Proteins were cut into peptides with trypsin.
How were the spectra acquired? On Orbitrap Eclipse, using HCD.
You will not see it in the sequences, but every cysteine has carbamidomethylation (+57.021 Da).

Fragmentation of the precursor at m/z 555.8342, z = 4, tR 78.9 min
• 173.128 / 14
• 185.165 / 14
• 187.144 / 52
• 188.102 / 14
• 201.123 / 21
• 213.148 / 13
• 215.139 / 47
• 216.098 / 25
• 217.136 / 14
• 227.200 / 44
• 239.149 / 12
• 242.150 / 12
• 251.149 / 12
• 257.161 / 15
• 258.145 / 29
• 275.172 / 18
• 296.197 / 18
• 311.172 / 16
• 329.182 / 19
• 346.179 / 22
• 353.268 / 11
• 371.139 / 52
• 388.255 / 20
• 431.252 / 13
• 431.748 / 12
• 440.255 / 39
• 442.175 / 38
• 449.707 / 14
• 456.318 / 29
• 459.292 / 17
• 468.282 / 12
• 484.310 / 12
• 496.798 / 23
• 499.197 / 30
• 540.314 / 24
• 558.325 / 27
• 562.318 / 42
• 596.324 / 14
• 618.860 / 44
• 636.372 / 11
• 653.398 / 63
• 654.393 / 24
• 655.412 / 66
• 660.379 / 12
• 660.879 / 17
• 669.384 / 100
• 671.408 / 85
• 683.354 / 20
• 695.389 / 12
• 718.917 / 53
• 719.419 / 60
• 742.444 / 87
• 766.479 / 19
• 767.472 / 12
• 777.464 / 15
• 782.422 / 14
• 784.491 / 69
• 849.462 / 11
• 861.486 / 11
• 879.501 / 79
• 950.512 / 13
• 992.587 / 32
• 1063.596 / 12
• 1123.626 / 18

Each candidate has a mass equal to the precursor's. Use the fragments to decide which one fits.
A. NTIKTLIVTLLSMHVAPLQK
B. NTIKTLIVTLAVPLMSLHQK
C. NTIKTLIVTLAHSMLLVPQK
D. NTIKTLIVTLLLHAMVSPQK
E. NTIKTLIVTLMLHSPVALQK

Answer E: NTIKTLIVTLMLHSPVALQK. How many b and y ions does each candidate match? 13 for A, 11 for B, 12 for C, 12 for D and 19 for E.

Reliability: 99%
Assigned peaks: internal-VT-CO 173.128; internal-TI-CO 187.144; a2 188.102; internal-VT 201.123; internal-TI 215.139; b2 216.098; internal-LQ 242.150; internal-LH 251.149; y2-H2O 257.161; y2-NH3 258.145; y2 275.172; b3-H2O 311.172; b3 329.182; internal-TLM 346.179; y3 388.255; y8-H2O++ 431.252; y8++ 440.255; internal-IKTL 456.318; y4 459.292; y9++ 496.798; b5-H2O 540.314; b5 558.325; y10++ 562.318; y11++ 618.860; b6-H2O 653.398; y6 655.412; y12-H2O++ 660.379; y12-H2O++ 13C 660.879; y12++ 669.384; b6 671.408; y13++ 718.917; y13++ 13C 719.419; y7 742.444; b7-H2O 766.479; b7-NH3 767.472; b7 784.491; y8-H2O 861.486; y8 879.501; y9 992.587; y10 1123.626